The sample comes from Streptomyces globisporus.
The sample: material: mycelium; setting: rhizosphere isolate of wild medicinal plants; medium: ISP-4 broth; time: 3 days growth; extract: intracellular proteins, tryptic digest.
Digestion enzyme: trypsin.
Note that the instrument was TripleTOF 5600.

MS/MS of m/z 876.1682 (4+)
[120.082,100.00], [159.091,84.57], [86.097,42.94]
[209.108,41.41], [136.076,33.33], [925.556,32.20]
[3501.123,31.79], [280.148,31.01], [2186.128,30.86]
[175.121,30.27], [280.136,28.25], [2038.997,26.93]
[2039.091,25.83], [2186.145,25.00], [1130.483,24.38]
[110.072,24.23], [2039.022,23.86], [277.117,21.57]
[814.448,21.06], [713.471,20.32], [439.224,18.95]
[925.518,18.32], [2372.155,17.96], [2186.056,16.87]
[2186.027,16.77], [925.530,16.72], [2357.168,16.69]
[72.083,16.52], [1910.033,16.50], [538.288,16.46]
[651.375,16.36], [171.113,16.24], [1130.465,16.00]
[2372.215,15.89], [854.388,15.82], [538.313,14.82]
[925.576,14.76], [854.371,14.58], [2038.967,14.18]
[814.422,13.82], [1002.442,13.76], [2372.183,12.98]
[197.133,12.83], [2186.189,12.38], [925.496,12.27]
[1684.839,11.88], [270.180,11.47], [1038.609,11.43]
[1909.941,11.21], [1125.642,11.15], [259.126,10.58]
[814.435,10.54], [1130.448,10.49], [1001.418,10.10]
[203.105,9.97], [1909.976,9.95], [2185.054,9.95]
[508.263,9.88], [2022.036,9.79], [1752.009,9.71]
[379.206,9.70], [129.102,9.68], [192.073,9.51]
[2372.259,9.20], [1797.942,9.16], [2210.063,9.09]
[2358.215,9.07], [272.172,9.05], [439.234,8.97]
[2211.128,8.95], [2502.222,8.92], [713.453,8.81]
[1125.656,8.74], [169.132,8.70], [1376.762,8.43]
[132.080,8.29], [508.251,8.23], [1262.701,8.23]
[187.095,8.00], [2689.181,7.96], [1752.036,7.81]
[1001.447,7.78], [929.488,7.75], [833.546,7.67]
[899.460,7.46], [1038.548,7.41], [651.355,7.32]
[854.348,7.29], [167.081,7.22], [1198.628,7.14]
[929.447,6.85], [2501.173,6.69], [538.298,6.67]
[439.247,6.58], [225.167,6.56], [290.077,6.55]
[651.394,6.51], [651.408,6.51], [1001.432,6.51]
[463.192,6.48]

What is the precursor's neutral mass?
The value is 3500.644 Da, the product of (m/z − 1.00728) and 4.

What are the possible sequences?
{"AHAVESSDGFEWFELLRPVEGTDDYLVYTR": "near certain"}

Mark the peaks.
175.121 y1, 439.234 y3, 538.298 y4, 651.375 y5, 814.448 y6, 929.488 y7, 1909.976 y16, 2039.022 y17, 2186.128 y18, 2372.183 y19, 280.136 b3, 379.206 b4, 508.251 b5, 854.371 b9, 1001.432 b10, 1130.483 b11, 2022.036 y17-NH3, 72.083 immonium V, 86.097 immonium L/I, 110.072 immonium H, 120.082 immonium F, 136.076 immonium Y, 159.091 immonium W

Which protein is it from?
Heme-degrading protein MhuD (No EC) (SGL43_03640, A0ABN8V4Y9), residues 27 to 56; it is shared, with other genes numbering 1.